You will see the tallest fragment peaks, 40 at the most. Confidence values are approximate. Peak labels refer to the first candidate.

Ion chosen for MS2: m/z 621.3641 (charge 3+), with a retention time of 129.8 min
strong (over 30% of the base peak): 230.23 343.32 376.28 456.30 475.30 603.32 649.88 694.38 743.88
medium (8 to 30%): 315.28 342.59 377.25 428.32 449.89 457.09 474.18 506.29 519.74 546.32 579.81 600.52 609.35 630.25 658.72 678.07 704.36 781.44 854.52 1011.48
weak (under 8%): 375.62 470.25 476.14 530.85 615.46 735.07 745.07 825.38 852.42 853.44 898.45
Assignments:
- 376.28: y1
- 475.30: y2
- 546.32: y3
- 603.32: y4
- 704.36: y5
- 781.44: y14²⁺
- 898.45: b8
- 449.89: b8²⁺
- 1011.48: b9
- 506.29: b9²⁺
- 579.81: b10²⁺
- 630.25: b11²⁺
- 658.72: b12²⁺
- 694.38: b13²⁺
- 743.88: b14²⁺
- 649.88: b12-H2O²⁺
- 735.07: b14-H2O²⁺
- 615.46: precursor-H2O³⁺
- 377.25: y1 13C
- 476.14: y2 13C
Best match: [TMT6plex]-AGSPDLGALFTGAVK[TMT6plex] - 0.99
PTMs: a TMT 6/10/11-plex tag on the N-terminus and a TMT 6/10/11-plex tag on K15 | Error: -0.5 ppm | Cleavages seen: 8 of 14 | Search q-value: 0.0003 | Protein match: DNA double-strand break repair Rad50 ATPase (PAPYR_5885, A0ABQ8UKV2) | Position in protein: 2751-2765 | Species: Paratrimastix pyriformis | Observed mass: 1861.070 Da | Residues the ladder does not order: G2-A8

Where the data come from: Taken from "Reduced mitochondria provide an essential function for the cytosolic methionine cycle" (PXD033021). Sample source (organism): Paratrimastix pyriformis. Conditions of this sample: material: cells; tmt channels: differential centrifugation subcellular fractions (LOPIT). Digestion enzyme: trypsin. The instrument in this experiment was Orbitrap Fusion; ions were fragmented by CID. Fragments were measured at unit resolution, so match them within 0.5 m/z.